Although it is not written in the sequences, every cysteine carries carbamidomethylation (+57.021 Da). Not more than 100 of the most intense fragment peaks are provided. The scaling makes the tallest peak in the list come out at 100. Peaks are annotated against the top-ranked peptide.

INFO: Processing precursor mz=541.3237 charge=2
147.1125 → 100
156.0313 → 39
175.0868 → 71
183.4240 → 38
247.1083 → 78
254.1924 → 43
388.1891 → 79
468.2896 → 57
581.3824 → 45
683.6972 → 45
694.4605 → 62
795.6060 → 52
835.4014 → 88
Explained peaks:
147.11  y1
468.29  y4
581.38  y5
694.46  y6
388.19  b3
247.11  a2
Rank 1: [Gln->pyro-Glu]-QYLLLHALK
Match probability: 99%
Next best: nothing close
Elemental formula: C53H84N12O12; Monoisotopic mass: 1080.6332 Da; Explained intensity: 53%; Bond coverage: 4 of 8; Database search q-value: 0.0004; Taxon: Caenorhabditis elegans; Precursor neutral mass: 1080.633 Da; Order taken from the database: Q1-L3, H6-L8

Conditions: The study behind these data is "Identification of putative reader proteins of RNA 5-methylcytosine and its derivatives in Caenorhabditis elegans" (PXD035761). Species of origin: Caenorhabditis elegans. Proteins were proteolysed with trypsin. Measured on Q Exactive. Fragments with a clear isotope pattern were recalculated as singly charged ions.